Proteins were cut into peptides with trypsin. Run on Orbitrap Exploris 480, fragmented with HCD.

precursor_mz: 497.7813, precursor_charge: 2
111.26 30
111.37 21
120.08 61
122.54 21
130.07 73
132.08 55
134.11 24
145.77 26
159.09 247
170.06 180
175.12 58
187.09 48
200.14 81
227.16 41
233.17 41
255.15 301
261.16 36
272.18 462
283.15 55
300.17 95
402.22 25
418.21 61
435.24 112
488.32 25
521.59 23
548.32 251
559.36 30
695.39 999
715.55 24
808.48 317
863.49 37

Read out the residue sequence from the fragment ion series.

A precursor at m/z 497.7813 with charge 2+ means a neutral mass of 993.548 Da.

We read the y series from the C-terminus, starting from water plus a proton (19.018):
y1 175.12: +156.10 = R
y3 435.24: +260.12 = a gap (could be L/I + M(+15.99), or P + Y, in either order)
y4 548.32: +113.08 = L/I
y5 695.39: +147.07 = F
y6 808.48: +113.09 = L/I
Subtract the last y ion from the whole peptide (MH+): 186.08 = W

What the steps support is WLFL[260.12]R; they leave the rest open. Read L as L or I.

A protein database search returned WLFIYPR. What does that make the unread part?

The gap of 260.12 is YP, calculated 260.116.
Total: 993.544 Da calculated, 993.548 Da from the precursor.

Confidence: confident, 99%
Fragment assignments:
120.08,imm(F)
159.09,imm(W)
175.12,y1
233.17,internal LF-CO
255.15,y2-NH3
261.16,internal LF
300.17,b2
418.21,y3-NH3
435.24,y3
548.32,y4
695.39,y5
808.48,y6